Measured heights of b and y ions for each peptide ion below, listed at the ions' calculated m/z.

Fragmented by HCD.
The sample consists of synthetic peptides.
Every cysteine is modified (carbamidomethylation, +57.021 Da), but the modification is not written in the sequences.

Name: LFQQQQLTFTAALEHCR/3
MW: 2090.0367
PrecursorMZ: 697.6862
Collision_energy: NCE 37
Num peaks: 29
175.119 373 y1
236.608 94 y3²⁺
261.160 404 b2
301.129 137 y4²⁺
335.150 379 y2
357.671 58 y5²⁺
389.218 230 b3
393.190 126 y6²⁺
428.708 136 y7²⁺
472.209 924 y3
517.277 107 b4
552.766 122 y9²⁺
601.251 775 y4
603.290 107 y10²⁺
645.336 85 b5
659.832 39 y11²⁺
714.335 755 y5
723.862 23 y12²⁺
773.394 87 b6
785.372 996 y6
856.409 924 y7
886.478 28 b7
957.457 999 y8
987.526 21 b8
1104.526 681 y9
1205.573 782 y10
1318.657 284 y11
1446.716 100 y12
1574.774 32 y13

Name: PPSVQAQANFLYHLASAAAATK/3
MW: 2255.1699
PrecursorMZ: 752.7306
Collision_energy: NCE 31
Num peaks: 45
147.113 298 y1
195.113 49 b2
248.160 413 y2
282.145 95 b3
319.198 238 y3
381.213 107 b4
390.235 43 y4
461.272 89 y5
470.764 690 y10²⁺
509.272 213 b5
532.309 32 y6
552.296 203 y11²⁺
580.309 121 b6
608.838 85 y12²⁺
619.341 352 y7
682.372 43 y13²⁺
690.378 999 y8
708.367 252 b7
727.365 897 b13²⁺
739.394 92 y14²⁺
774.912 150 y15²⁺
779.405 152 b8
783.907 483 b14²⁺
803.462 859 y9
819.425 486 b15²⁺
838.941 41 y16²⁺
862.941 151 b16²⁺
874.460 237 y17²⁺
893.448 423 b9
898.460 274 b17²⁺
933.979 559 b18²⁺
938.489 199 y18²⁺
940.521 711 y10
969.497 405 b19²⁺
988.023 96 y19²⁺
1005.016 194 b20²⁺
1031.539 177 y20²⁺
1040.516 433 b10
1055.539 44 b21²⁺
1080.066 203 y21²⁺
1103.584 445 y11
1153.600 391 b11
1216.668 102 y12
1316.663 417 b12
1363.737 36 y13

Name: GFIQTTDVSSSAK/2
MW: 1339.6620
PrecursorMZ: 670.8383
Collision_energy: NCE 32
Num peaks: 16
147.113 64 y1
205.097 399 b2
218.150 31 y2
305.182 94 y3
318.181 171 b3
392.214 122 y4
479.246 326 y5
512.251 36 y10²⁺
547.287 26 b5
568.793 17 y11²⁺
578.314 183 y6
693.341 186 y7
794.389 417 y8
895.437 999 y9
1023.495 479 y10
1136.579 92 y11

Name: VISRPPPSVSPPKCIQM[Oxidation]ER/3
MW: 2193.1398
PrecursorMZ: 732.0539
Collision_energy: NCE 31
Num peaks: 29
175.119 137 y1
213.160 92 b2
277.176 32 b5²⁺
304.162 20 y2
325.703 40 b6²⁺
374.229 29 b7²⁺
417.745 56 b8²⁺
451.197 23 y3
456.293 213 b4
467.279 22 b9²⁺
510.795 61 b10²⁺
539.263 154 y8²⁺
579.255 72 y4
587.789 999 y9²⁺
631.305 125 y10²⁺
692.340 47 y5
751.911 25 b14²⁺
808.453 85 b15²⁺
821.408 38 y14²⁺
834.483 177 b8
852.370 141 y6
869.934 91 y15²⁺
933.552 188 b9
980.465 74 y7
991.501 27 y17²⁺
1020.584 697 b10
1077.518 284 y8
1174.571 155 y9
1261.603 41 y10

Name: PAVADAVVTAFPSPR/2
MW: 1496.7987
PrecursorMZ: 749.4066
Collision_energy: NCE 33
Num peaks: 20
169.097 999 b2
175.119 307 y1
268.166 611 b3
272.172 119 y2
339.203 254 b4
454.230 283 b5
456.257 306 y4
525.267 253 b6
603.325 195 y5
624.335 189 b7
674.362 177 y6
723.404 54 b8
775.410 571 y7
874.478 817 y8
973.547 463 y9
1044.584 399 y10
1159.611 483 y11
1230.648 566 y12
1329.716 260 y13
1400.753 99 y14

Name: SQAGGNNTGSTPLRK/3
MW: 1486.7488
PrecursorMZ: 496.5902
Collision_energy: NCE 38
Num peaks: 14
147.113 163 y1
216.098 790 b2
257.179 109 y4²⁺
287.135 103 b3
303.214 62 y2
430.253 63 y8²⁺
513.351 820 y4
601.318 159 y12²⁺
614.398 274 y5
636.836 142 y13²⁺
701.430 283 y6
758.452 999 y7
859.500 345 y8
973.543 148 y9

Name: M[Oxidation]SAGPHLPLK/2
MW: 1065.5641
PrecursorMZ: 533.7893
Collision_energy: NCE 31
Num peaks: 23
147.113 521 y1
235.075 526 b2
260.197 144 y2
304.200 11 y5²⁺
306.112 208 b3
352.726 79 y6²⁺
355.668 73 b7²⁺
357.250 999 y3
363.133 49 b4
381.237 118 y7²⁺
404.195 49 b8²⁺
416.756 182 y8²⁺
460.272 72 y9²⁺
470.334 225 y4
597.245 196 b6
607.393 69 y5
704.445 276 y6
710.329 367 b7
761.467 626 y7
807.382 37 b8
832.504 443 y8
919.536 272 y9
920.466 211 b9

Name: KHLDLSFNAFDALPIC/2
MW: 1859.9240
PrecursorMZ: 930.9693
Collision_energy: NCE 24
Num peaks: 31
179.048 90 y1
266.161 7 b2
292.133 22 y2
379.245 9 b3
389.185 999 y3
494.272 7 b4
502.269 52 y4
513.772 3 b9²⁺
573.307 10 y5
587.306 4 b10²⁺
607.356 23 b5
644.820 31 b11²⁺
680.338 113 b12²⁺
688.333 6 y6
694.388 9 b6
736.880 133 b13²⁺
785.407 97 b14²⁺
835.402 8 y7
841.457 12 b7
841.949 110 b15²⁺
906.439 3 y8
955.500 11 b8
1020.482 3 y9
1026.537 18 b9
1167.550 2 y10
1173.605 21 b10
1254.582 5 y11
1288.632 24 b11
1359.669 47 b12
1472.753 497 b13
1682.890 7 b15

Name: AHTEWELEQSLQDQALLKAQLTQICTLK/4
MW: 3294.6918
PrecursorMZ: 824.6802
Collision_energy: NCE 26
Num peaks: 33
147.113 123 y1
209.103 71 b2
361.245 84 y3
377.661 82 b6²⁺
432.236 85 y7²⁺
434.203 77 b7²⁺
498.725 203 b8²⁺
521.275 173 y4
562.754 118 b9²⁺
606.270 326 b10²⁺
625.273 98 b5
634.359 132 y5
652.374 355 y11²⁺
658.035 105 y17³⁺
708.916 183 y12²⁺
731.371 120 b19³⁺
754.315 506 b6
762.418 352 y6
765.458 396 y13²⁺
767.426 232 y20³⁺
800.976 441 y14²⁺
863.466 416 y7
865.006 232 y15²⁺
867.400 521 b7
922.519 841 y16²⁺
976.550 177 y8
986.548 999 y17²⁺
996.442 309 b8
1043.090 303 y18²⁺
1086.606 312 y19²⁺
1150.636 132 y20²⁺
1175.645 178 y10
1211.533 240 b10